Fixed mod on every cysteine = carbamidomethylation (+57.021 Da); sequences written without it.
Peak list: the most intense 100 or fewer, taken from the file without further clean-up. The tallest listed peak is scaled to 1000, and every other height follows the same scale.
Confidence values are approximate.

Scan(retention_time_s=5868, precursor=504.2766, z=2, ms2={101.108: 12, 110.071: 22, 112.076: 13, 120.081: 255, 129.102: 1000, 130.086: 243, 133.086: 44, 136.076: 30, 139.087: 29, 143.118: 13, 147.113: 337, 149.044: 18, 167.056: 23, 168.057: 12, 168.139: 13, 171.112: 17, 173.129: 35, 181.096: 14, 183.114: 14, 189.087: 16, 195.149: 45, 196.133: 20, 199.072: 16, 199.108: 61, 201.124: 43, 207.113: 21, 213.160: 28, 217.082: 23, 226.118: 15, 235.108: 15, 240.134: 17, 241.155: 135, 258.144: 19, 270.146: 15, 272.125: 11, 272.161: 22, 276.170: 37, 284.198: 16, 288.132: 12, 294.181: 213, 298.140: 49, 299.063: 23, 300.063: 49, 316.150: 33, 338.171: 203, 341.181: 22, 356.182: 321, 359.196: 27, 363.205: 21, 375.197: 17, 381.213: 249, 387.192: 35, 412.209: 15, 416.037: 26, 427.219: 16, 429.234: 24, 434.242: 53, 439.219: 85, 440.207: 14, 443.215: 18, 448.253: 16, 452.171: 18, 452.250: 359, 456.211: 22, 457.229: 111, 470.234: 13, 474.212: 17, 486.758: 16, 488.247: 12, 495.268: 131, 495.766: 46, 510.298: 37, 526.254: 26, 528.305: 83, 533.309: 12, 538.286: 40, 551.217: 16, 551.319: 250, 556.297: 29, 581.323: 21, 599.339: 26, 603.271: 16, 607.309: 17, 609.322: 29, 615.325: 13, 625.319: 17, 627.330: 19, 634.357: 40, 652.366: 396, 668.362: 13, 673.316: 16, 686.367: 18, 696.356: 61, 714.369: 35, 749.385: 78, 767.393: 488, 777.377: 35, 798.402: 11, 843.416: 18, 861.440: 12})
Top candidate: S[-18.0106]LHHLGSFK - 70% or something else - 30%
Fragment matches:
101.108 → immonium K
110.071 → immonium H
120.081 → immonium F
129.102 → y(1)-H2O
130.086 → y(1)-NH3
147.113 → y(1)
183.114 → b(2)
240.134 → int LGS-H2O
258.144 → int LGS
276.170 → y(2)-H2O
294.181 → y(2)
363.205 → y(3)-H2O
381.213 → y(3)
429.234 → a(4)
439.219 → b(4)-H2O
457.229 → b(4)
495.268 → precursor-H2O 2+
495.766 → precursor-H2O 2+ iso1
533.309 → y(5)-H2O
551.319 → y(5)
599.339 → a(6)
609.322 → b(6)-H2O
627.330 → b(6)
696.356 → b(7)-H2O
714.369 → b(7)
861.440 → b(8)

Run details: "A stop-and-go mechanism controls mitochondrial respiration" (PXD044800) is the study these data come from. The sample is from Saccharomyces cerevisiae. Mitochondria solubilised in digitonin for blue-native PAGE slices, or in Laemmli buffer for SDS-PAGE sections; in-gel tryptic digestion; nano-LC C18 reversed phase; Orbitrap Exploris 480, positive mode, data-dependent HCD MS/MS, label-free. Recorded for this sample: material: mitochondria. Proteolysis was carried out with trypsin. For these measurements the instrument was Orbitrap Exploris 480.